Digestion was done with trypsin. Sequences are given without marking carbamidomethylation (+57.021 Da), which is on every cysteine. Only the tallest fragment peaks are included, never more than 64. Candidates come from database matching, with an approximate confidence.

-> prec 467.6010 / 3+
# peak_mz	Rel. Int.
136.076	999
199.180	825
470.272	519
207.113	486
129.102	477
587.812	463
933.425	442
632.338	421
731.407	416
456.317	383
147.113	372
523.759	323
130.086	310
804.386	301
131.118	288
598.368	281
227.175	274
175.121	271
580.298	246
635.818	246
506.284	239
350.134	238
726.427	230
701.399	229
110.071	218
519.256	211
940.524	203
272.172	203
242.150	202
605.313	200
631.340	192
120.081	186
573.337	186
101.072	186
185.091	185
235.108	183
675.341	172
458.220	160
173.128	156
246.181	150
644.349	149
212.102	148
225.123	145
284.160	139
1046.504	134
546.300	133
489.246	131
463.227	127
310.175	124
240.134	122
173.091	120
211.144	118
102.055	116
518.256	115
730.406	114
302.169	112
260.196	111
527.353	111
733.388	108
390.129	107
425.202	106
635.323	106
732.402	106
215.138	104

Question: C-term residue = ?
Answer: R, that is, arginine.

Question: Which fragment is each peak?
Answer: {"101.072": "imm Q", "136.076": "imm Y", "175.121": "y1", "199.180": "a2", "227.175": "b2", "272.172": "y2", "350.134": "internal YAD", "470.272": "y4", "506.284": "y9++", "587.812": "y10++", "598.368": "y5", "644.349": "y11++", "726.427": "y6", "940.524": "y8"}

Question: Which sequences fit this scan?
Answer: LLYADVQKPTPR 0.99

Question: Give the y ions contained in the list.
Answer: y1, y2, y4, y5, y6, y8, y9, y10 and y11.

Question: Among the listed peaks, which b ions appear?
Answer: b2.

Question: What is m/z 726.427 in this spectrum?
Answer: The ion observed at m/z 726.427 is y6. It represents the last 6 residues (QKPTPR), charge 1+.

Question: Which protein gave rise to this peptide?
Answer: Sodium channel protein type 7 subunit alpha (Scn7a, B1AYL1), residues 1224 to 1235.